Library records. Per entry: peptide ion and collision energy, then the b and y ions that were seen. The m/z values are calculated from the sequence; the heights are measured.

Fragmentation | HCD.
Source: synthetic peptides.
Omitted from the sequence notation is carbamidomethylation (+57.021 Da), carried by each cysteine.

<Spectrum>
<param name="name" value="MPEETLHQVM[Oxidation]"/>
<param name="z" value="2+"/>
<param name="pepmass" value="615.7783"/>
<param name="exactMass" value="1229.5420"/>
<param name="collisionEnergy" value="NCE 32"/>
<productMz>166.053 229.101 265.122 358.143 393.180 419.692 483.721 487.186 530.239 533.255 550.258 588.233 643.323 701.317 744.371 838.376 873.413 966.435 1002.456 1065.503 1099.509</productMz>
<intensity>680 130 400 230 110 80 330 60 400 40 1000 60 110 80 220 240 390 140 480 70 380</intensity>
<annotation>"y1+" "b2+" "y2+" "b3+" "y3+" "b7++" "b8++" "b4+" "y4+" "b9++" "y9++" "b5+" "y5+" "b6+" "y6+" "b7+" "y7+" "b8+" "y8+" "b9+" "y9+"</annotation>
</Spectrum>

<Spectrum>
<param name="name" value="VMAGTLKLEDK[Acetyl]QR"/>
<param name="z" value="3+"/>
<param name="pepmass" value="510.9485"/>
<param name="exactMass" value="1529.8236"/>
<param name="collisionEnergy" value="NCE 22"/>
<productMz>231.116 302.153 473.283 536.311 586.835 615.346 650.865 716.385 717.353</productMz>
<intensity>120 20 20 10 20 140 1000 190 10</intensity>
<annotation>"b2+" "b3+" "y3+" "y8++" "y9++" "y10++" "y11++" "y12++" "y5+"</annotation>
</Spectrum>

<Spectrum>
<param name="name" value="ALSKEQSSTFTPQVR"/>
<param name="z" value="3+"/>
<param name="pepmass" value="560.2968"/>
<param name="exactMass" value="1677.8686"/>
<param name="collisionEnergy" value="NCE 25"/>
<productMz>175.119 185.128 250.153 272.160 274.187 300.677 329.182 372.698 374.211 402.246 424.735 466.738 499.299 529.298 540.272 590.796 600.346 657.357 704.365 744.389 747.415 747.881 804.423 831.421 848.462 932.468 935.495 1022.527 1079.537 1180.584 1279.628</productMz>
<intensity>20 180 230 20 10 100 10 30 40 30 20 20 1000 20 20 90 490 60 20 80 400 470 30 60 170 120 40 20 50 20 10</intensity>
<annotation>"y1+" "b2+" "y4++" "b3+" "y2+" "y5++" "b6++" "b7++" "y6++" "y3+" "y7++" "b9++" "y4+" "b5+" "b10++" "b11++" "y5+" "b6+" "y12++" "b7+" "y6+" "y13++" "y14++" "b8+" "y7+" "b9+" "y8+" "y9+" "b10+" "b11+" "y11+"</annotation>
</Spectrum>

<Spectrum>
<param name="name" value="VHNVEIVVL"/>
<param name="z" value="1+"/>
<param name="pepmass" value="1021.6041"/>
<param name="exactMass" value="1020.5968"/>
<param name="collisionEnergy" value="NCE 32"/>
<productMz>237.135 351.178 450.246 579.289 692.373 791.441 890.509</productMz>
<intensity>650 780 500 1000 940 590 180</intensity>
<annotation>"b2+" "b3+" "b4+" "b5+" "b6+" "b7+" "b8+"</annotation>
</Spectrum>

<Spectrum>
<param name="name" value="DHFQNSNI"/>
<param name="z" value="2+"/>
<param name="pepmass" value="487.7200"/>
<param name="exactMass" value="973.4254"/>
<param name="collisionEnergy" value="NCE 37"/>
<productMz>132.102 246.145 253.093 264.614 321.635 365.151 400.162 528.220 642.263 729.295 843.338</productMz>
<intensity>200 50 1000 10 10 40 720 460 240 100 20</intensity>
<annotation>"y1+" "y2+" "b2+" "b4++" "b5++" "b6++" "b3+" "b4+" "b5+" "b6+" "b7+"</annotation>
</Spectrum>

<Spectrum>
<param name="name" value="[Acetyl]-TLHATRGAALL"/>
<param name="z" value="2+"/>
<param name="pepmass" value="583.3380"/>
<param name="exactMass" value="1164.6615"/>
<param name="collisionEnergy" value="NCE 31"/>
<productMz>132.102 245.186 361.701 390.212 394.208 425.730 455.267 461.249 465.246 511.809 517.791 566.293 600.383 701.430 722.394 772.468 779.416 850.453 909.526 921.490 1022.611 1034.574</productMz>
<intensity>100 150 20 100 270 340 730 1000 90 110 350 10 30 150 10 410 20 30 150 170 10 40</intensity>
<annotation>"y1+" "y2+" "b6++" "b7++" "b3+" "b8++" "y9++" "b9++" "b4+" "y10++" "b10++" "b5+" "y6+" "y7+" "b6+" "y8+" "b7+" "b8+" "y9+" "b9+" "y10+" "b10+"</annotation>
</Spectrum>

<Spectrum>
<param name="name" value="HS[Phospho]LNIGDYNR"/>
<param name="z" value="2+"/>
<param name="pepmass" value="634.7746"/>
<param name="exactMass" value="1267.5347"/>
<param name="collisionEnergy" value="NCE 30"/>
<productMz>175.119 289.162 305.065 418.149 452.225 532.192 566.245 567.252 624.274 645.276 702.297 737.358 817.324 851.401 964.485 1094.430 1131.483</productMz>
<intensity>240 80 570 50 930 210 50 110 1000 240 50 370 210 600 630 20 290</intensity>
<annotation>"y1+" "y2+" "b2+" "b3+" "y3+" "b4+" "y9++" "y4+" "y5+" "b5+" "b6+" "y6+" "b7+" "y7+" "y8+" "b9+" "y9+"</annotation>
</Spectrum>

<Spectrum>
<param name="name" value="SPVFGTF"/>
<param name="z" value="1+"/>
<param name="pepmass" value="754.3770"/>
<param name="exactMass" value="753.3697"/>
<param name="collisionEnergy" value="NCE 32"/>
<productMz>166.086 185.092 267.134 284.160 431.229 488.250 589.298</productMz>
<intensity>180 560 310 1000 240 90 150</intensity>
<annotation>"y1+" "b2+" "y2+" "b3+" "b4+" "b5+" "b6+"</annotation>
</Spectrum>

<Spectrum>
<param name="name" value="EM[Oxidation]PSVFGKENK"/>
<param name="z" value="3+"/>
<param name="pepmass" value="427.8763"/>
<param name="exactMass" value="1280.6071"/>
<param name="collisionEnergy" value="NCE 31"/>
<productMz>147.113 277.085 288.161 361.695 454.745 461.170 503.272 518.293 575.315 722.383 821.452 908.484</productMz>
<intensity>440 370 50 280 70 130 740 150 1000 860 370 690</intensity>
<annotation>"y1+" "b2+" "y5++" "y6++" "y8++" "b4+" "y9++" "y4+" "y5+" "y6+" "y7+" "y8+"</annotation>
</Spectrum>